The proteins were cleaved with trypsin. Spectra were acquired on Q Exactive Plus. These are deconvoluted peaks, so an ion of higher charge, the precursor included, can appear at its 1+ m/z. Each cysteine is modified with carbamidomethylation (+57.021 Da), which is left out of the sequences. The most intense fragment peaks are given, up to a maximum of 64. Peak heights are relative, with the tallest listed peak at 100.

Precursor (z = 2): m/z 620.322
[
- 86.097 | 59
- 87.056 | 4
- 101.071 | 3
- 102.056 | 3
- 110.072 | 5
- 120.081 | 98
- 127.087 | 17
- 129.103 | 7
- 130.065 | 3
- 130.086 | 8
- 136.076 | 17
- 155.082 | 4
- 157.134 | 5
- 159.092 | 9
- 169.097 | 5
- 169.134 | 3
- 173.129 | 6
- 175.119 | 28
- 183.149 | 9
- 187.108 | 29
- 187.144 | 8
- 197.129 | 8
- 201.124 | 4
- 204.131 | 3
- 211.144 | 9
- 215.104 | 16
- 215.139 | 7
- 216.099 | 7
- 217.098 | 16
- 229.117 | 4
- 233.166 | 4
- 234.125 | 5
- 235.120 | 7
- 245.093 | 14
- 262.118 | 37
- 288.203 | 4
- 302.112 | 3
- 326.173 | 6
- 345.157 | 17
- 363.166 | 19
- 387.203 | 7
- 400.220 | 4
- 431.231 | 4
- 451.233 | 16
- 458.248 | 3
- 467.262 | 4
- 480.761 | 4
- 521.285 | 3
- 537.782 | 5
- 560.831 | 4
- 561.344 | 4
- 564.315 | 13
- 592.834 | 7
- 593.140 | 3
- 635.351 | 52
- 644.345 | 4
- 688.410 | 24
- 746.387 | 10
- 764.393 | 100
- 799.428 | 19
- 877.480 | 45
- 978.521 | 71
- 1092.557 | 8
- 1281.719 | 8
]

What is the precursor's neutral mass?
Multiplying (m/z − 1.00728) by 2 gives a neutral mass of 1238.629 Da.

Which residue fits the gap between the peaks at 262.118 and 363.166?
Observed difference: 101.048. Matching residue: threonine (T). Residue mass: 101.048.

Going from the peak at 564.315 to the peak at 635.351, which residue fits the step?
The difference is 71.036, which corresponds to alanine (A), residue mass 71.037.

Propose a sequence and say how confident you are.
FNTLEALFER
Posterior probability: 99%

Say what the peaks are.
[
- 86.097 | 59 [immonium L/I]
- 87.056 | 4 [immonium N]
- 101.071 | 3 [?]
- 102.056 | 3 [immonium E]
- 110.072 | 5 [?]
- 120.081 | 98 [immonium F]
- 127.087 | 17 [?]
- 129.103 | 7 [?]
- 130.065 | 3 [?]
- 130.086 | 8 [?]
- 136.076 | 17 [?]
- 155.082 | 4 [?]
- 157.134 | 5 [?]
- 159.092 | 9 [?]
- 169.097 | 5 [?]
- 169.134 | 3 [?]
- 173.129 | 6 [?]
- 175.119 | 28 [y1]
- 183.149 | 9 [?]
- 187.108 | 29 [?]
- 187.144 | 8 [internal TL-28]
- 197.129 | 8 [internal TL-18]
- 201.124 | 4 [?]
- 204.131 | 3 [?]
- 211.144 | 9 [?]
- 215.104 | 16 [?]
- 215.139 | 7 [internal TL]
- 216.099 | 7 [internal NT]
- 217.098 | 16 [?]
- 229.117 | 4 [?]
- 233.166 | 4 [?]
- 234.125 | 5 [a2]
- 235.120 | 7 [?]
- 245.093 | 14 [b2-17]
- 262.118 | 37 [b2]
- 288.203 | 4 [?]
- 302.112 | 3 [?]
- 326.173 | 6 [?]
- 345.157 | 17 [b3-18]
- 363.166 | 19 [b3]
- 387.203 | 7 [?]
- 400.220 | 4 [?]
- 431.231 | 4 [?]
- 451.233 | 16 [y3]
- 458.248 | 3 [?]
- 467.262 | 4 [?]
- 480.761 | 4 [y8-18(2+)]
- 521.285 | 3 [?]
- 537.782 | 5 [y9-18(2+)]
- 560.831 | 4 [?]
- 561.344 | 4 [?]
- 564.315 | 13 [y4]
- 592.834 | 7 [?]
- 593.140 | 3 [?]
- 635.351 | 52 [y5]
- 644.345 | 4 [?]
- 688.410 | 24 [?]
- 746.387 | 10 [y6-18]
- 764.393 | 100 [y6]
- 799.428 | 19 [?]
- 877.480 | 45 [y7]
- 978.521 | 71 [y8]
- 1092.557 | 8 [y9]
- 1281.719 | 8 [?]
]

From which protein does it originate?
Transcription-repair-coupling factor (mfd, A0A0D6H3W7), residues 1135 to 1144 (other genes whose proteins hold it: 2).

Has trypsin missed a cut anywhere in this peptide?
Count: 0.

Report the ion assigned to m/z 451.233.
The signal at m/z 451.233 corresponds to y3, namely the last 3 residues (FER), charge 1+.

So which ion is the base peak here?
The annotation at m/z 764.393 is y6, which stands for the last 6 residues (EALFER), charge 1+.